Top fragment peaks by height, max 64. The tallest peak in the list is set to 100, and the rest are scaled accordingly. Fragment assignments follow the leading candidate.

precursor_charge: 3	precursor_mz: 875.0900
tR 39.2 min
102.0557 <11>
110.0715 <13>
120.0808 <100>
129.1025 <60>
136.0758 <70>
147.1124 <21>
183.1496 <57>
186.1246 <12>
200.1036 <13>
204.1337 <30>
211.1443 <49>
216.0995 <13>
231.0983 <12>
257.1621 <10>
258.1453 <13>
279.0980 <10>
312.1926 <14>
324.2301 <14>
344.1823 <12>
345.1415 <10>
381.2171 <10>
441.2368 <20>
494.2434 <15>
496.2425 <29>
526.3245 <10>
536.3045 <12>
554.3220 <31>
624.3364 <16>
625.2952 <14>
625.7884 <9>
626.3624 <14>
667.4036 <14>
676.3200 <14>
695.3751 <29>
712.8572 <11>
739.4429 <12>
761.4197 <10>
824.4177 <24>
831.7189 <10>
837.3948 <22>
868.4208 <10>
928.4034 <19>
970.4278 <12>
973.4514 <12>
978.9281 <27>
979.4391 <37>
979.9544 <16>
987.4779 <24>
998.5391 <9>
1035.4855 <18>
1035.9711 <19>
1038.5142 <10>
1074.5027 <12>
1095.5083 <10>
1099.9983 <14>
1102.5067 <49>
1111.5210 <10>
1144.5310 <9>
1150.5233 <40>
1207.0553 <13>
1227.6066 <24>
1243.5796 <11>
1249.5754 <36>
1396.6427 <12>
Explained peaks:
102.0557  imm. E
120.0808  imm. F
129.1025  y1-18
136.0758  imm. Y
147.1124  y1
183.1496  a2
186.1246  y2-18
204.1337  y2
211.1443  b2
231.0983  TE internal
279.0980  DY internal
312.1926  PIT internal
324.2301  b3
344.1823  ITE internal
345.1415  TEN internal
441.2368  PITE internal
494.2434  y8^2
496.2425  y4
526.3245  a5
536.3045  b5-18
554.3220  b5
624.3364  y5
625.2952  y10^2
667.4036  b6
695.3751  y6
824.4177  y7
837.3948  y21^3
928.4034  y15^2
970.4278  y16-17^2
978.9281  y16^2
987.4779  y8
998.5391  b9
1035.4855  y17^2
1099.9983  y18^2
1102.5067  y9
1150.5233  y19^2
1207.0553  y20^2
1227.6066  b11
1249.5754  y10
1396.6427  y11
Top hit: LPITEITTENDFFDYEAKYEGK - 99%
Chemical formula: C120H175N25O41
Error: +4.0 ppm
Share of listed intensity explained: 77%
Bonds covered: 18 of 21
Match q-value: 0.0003
Observed mass: 2622.248 Da
Specificity: one end was not made by the enzyme

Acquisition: Organisms in this study: Cellulophaga lytica and Pseudosulfitobacter pseudonitzschiae. Sample conditions: material: cells from agar colonies; medium: RMAR agar (1.2% agar). The peptides come from proteins digested with trypsin. Spectra from Orbitrap Exploris 480, fragmentation method HCD.